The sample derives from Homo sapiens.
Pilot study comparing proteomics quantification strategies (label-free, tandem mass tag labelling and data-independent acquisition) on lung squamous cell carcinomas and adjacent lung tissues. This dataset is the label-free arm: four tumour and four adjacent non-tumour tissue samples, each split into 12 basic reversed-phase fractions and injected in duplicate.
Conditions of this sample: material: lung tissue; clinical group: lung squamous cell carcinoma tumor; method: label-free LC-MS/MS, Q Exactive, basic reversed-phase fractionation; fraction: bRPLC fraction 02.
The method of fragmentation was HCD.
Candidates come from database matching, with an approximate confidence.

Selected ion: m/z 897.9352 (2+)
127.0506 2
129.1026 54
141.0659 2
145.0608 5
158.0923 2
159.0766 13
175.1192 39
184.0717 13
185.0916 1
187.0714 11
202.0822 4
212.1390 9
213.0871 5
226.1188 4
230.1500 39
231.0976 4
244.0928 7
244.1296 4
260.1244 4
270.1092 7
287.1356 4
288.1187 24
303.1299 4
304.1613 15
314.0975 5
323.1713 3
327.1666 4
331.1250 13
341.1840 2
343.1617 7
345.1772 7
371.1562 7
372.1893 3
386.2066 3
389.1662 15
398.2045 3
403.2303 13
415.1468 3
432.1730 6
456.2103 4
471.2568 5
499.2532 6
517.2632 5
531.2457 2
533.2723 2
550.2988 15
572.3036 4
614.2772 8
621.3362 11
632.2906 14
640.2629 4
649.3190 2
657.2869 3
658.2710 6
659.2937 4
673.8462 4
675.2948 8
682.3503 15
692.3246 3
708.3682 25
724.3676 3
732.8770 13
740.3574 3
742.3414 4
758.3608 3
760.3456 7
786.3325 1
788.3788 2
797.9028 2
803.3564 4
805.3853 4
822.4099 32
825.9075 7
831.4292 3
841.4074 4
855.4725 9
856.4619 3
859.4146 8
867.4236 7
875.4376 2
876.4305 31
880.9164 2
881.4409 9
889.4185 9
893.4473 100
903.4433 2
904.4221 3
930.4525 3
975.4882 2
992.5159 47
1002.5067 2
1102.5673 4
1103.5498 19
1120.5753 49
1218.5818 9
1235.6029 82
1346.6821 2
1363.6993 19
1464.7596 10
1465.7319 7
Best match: [Carbamyl]-TGETKDQVANSAFVER
Posterior probability: 99%
Formula: C74H119N23O29
Matched intensity: 73%
Bonds covered: 15 of 15
Observed mass: 1793.856 Da
Fragment ions:
141.0659 → internal-SA-18
145.0608 → b1
158.0923 → y1-17
159.0766 → internal-SA
175.1192 → y1
184.0717 → b2-18
187.0714 → internal-GE
202.0822 → b2
212.1390 → internal-TK-18
213.0871 → internal-ET-18
230.1500 → internal-TK
231.0976 → internal-ET
244.0928 → internal-DQ
244.1296 → internal-KD
270.1092 → internal-GET-18
287.1356 → y2-17
288.1187 → internal-GET
303.1299 → a3
304.1613 → y2
327.1666 → internal-TKD-18
331.1250 → b3
343.1617 → internal-DQV
345.1772 → internal-TKD
372.1893 → internal-KDQ
386.2066 → y3-17
403.2303 → y3
432.1730 → b4
471.2568 → internal-KDQV
533.2723 → y4-17
550.2988 → y4
621.3362 → y5
657.2869 → b6-18
658.2710 → b6-17
675.2948 → b6
682.3503 → y12^2+
708.3682 → y6
724.3676 → y13-17^2+
732.8770 → y13^2+
786.3325 → b7-17
803.3564 → b7
805.3853 → y7-17
822.4099 → y7
825.9075 → y15^2+
875.4376 → y8-18
889.4185 → p-17^2+
893.4473 → y8
975.4882 → y9-17
992.5159 → y9
1102.5673 → y10-18
1103.5498 → y10-17
1120.5753 → y10
1218.5818 → y11-17
1235.6029 → y11
1346.6821 → y12-17
1363.6993 → y12